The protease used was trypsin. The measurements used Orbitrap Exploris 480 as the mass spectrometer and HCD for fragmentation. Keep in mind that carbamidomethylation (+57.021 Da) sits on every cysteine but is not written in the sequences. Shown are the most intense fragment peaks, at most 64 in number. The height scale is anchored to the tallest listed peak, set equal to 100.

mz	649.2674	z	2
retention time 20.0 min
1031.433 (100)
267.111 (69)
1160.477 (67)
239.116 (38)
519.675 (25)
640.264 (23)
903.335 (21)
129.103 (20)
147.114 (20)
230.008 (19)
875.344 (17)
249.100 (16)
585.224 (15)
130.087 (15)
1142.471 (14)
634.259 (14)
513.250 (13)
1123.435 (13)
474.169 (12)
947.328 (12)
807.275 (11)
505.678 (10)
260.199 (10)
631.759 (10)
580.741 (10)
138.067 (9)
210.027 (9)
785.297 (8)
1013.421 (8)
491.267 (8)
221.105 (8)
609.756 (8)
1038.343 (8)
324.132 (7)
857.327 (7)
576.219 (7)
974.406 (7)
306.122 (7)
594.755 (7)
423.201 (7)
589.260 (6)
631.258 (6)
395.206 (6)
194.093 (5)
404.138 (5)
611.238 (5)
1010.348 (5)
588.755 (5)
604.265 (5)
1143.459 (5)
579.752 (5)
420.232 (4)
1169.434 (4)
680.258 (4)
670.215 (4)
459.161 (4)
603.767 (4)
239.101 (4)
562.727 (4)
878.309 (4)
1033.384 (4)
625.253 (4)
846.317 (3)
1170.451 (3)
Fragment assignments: 129.103 -> y1-H2O; 130.087 -> y1-NH3; 147.114 -> y1; 239.116 -> a2; 249.100 -> b2-H2O; 260.199 -> y2; 267.111 -> b2; 306.122 -> b3-H2O; 324.132 -> b3; 395.206 -> a4; 404.138 -> b7²⁺; 420.232 -> y3; 423.201 -> b4; 491.267 -> y4; 519.675 -> b9²⁺; 576.219 -> b10²⁺; 580.741 -> y10²⁺; 640.264 -> p-H2O²⁺; 807.275 -> b7; 857.327 -> y7-H2O; 875.344 -> y7; 878.309 -> b8; 974.406 -> y8; 1010.348 -> a9; 1013.421 -> y9-H2O; 1031.433 -> y9; 1038.343 -> b9; 1142.471 -> y10-H2O; 1143.459 -> y10-NH3; 1160.477 -> y10
Call: HEGVSCDACLK with a sodium ion in place of a proton (+21.982 Da) (unlocalised)
Confidence: fairly high
Neutral mass: 1296.520 Da